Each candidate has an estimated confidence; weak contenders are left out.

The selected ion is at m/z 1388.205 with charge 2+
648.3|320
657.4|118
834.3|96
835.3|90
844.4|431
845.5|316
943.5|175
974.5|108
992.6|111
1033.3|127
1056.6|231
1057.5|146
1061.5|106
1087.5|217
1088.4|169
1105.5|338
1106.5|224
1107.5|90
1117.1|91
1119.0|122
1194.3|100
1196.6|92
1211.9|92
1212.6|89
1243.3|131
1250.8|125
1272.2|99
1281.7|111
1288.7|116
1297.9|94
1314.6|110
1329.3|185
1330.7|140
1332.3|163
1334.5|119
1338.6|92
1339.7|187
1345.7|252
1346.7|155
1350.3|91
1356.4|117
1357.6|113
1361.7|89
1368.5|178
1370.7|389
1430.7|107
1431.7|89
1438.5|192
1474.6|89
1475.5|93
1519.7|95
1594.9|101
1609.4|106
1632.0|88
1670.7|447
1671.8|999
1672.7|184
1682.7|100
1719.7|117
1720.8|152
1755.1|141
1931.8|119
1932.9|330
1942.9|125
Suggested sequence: (tmtpro)-VEN(deam)GEGTIPVESSDIVPTWDGIR
Certainty: 0.85
Alternative assignments: other, probability 0.15
Mods: a TMTpro tag on the N-terminus and deamidation on N3; Matched intensity: 37%; Backbone bonds with an ion: 9 of 22; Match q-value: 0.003; From protein: Double-stranded RNA-specific adenosine deaminase (ADAR, P55265); Taxon: Homo sapiens; Measured neutral mass: 2774.395 Da; Order not fixed by the main ion series: V1-N3, G4-E5, G6-T7, P9-V10, S12-D14, P17-R23
Fragment annotation:
ion	m/z
b(3)	648.3
b(5)	834.3
y(7)	844.4
y(8)	943.5
b(7)-18	974.5
b(7)	992.6
y(9)	1056.6
y(9)+i	1057.5
b(8)-18	1087.5
b(8)	1105.5
b(8)+i	1106.5
y(12)	1345.7
y(12)+i	1346.7
b(11)	1430.7
b(11)+i	1431.7
y(13)	1474.6
y(13)+i	1475.5
y(15)	1670.7
b(14)	1719.7
b(14)+i	1720.8
b(16)	1931.8

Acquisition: This sample is of Homo sapiens origin. Conditions of this sample: strain: neuroblastoma cell line expressing inducible ALK-BirA*; material: cells; extract: streptavidin pull-down of biotinylated proteins. The digestion used trypsin. MS instrument: Orbitrap Fusion Lumos | fragmentation: CID. Fragment m/z values are accurate only to about 0.5.